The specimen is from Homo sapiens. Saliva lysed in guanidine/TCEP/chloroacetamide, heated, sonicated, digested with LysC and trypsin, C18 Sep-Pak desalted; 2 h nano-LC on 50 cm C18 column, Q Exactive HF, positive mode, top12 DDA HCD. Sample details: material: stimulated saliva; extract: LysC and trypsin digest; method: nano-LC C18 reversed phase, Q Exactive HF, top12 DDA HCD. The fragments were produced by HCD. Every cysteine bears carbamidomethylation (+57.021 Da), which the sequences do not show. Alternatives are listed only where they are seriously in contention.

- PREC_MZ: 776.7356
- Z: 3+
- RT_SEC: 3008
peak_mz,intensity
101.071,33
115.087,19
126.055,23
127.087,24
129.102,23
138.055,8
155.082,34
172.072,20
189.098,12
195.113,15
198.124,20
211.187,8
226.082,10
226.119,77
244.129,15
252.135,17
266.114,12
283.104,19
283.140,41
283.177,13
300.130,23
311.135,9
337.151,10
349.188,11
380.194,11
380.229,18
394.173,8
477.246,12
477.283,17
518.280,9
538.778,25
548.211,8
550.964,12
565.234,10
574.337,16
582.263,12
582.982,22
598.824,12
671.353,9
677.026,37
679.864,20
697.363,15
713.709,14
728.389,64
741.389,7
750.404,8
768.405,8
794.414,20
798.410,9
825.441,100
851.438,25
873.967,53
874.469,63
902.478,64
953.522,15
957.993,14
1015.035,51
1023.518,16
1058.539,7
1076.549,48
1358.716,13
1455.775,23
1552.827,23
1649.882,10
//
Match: GNQPQGPPPPPGKPQGPPPQGGNK (99%)
Modifications: none | Formula: C102H158N32O31
Assignments: y(5)++ (252.135); y(7) (697.363); y(7)++ (349.188); y(8) (794.414); y(9) (851.438); y(11) (1076.549); y(11)++ (538.778); y(14) (1358.716); y(14)++ (679.864); y(15) (1455.775); y(15)++ (728.389); y(16) (1552.827); y(17) (1649.882); y(17)++ (825.441); y(18)++ (873.967); y(19)++ (902.478); y(21)++ (1015.035); y(21)+++ (677.026); b(2) (172.072); b(3) (300.130); b(6) (582.263); y(1)-H2O (129.102); y(2)-NH3 (244.129); y(14)-NH3++ (671.353); y(16)-NH3++ (768.405); y(20)-NH3++ (957.993); b(3)-NH3 (283.104); b(6)-NH3 (565.234); int(GP-CO) (127.087); int(GP) (155.082); int(PP) (195.113); int(QP-CO) (198.124); int(QP) (226.119); int(PQG) (283.140); int(PGK) (283.177); int(PQGP) (380.194); int(PPGK) (380.229); int(PQGPP) (477.246); int(PPPGK) (477.283); int(PPPPGK) (574.337); imm Q (101.071); y(18)++ iso1 (874.469)